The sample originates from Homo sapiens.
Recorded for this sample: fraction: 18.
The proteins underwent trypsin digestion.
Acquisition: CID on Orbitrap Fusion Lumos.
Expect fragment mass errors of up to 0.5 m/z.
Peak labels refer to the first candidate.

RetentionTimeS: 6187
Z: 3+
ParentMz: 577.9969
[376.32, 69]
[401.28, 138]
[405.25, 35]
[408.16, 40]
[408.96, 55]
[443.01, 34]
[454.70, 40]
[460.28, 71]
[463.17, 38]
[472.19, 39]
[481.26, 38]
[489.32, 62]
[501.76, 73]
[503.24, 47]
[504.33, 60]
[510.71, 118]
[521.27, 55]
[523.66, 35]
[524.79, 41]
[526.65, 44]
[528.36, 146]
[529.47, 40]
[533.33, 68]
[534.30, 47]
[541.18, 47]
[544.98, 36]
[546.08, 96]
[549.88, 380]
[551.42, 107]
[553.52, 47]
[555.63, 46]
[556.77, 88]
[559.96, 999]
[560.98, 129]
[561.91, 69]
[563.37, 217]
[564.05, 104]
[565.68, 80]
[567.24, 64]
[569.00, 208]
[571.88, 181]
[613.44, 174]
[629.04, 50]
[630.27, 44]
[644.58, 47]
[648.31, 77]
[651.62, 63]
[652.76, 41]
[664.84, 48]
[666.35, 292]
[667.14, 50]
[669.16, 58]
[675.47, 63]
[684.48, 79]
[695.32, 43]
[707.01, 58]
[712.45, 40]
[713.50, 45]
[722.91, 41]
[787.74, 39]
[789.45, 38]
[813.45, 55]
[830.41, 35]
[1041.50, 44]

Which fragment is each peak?
y3 = 401.28; y5 = 613.44; y6 = 712.45; y7 = 813.45; y9 = 1041.50; y10++ = 571.88; b7++ = 510.71; b8++ = 559.96; b10++ = 666.35; b8-H2O++ = 551.42

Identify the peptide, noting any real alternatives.
[+229.1629]-RGFTPMTVPDLLR - 0.99

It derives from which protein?
Serine--tRNA ligase, mitochondrial (SARS2, Q9NP81), residues 253 to 265.

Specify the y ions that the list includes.
y3, y5, y6, y7, y9 and y10.

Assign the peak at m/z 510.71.
m/z 510.71: b7++, the first 7 residues (RGFTPMT), charge 2+.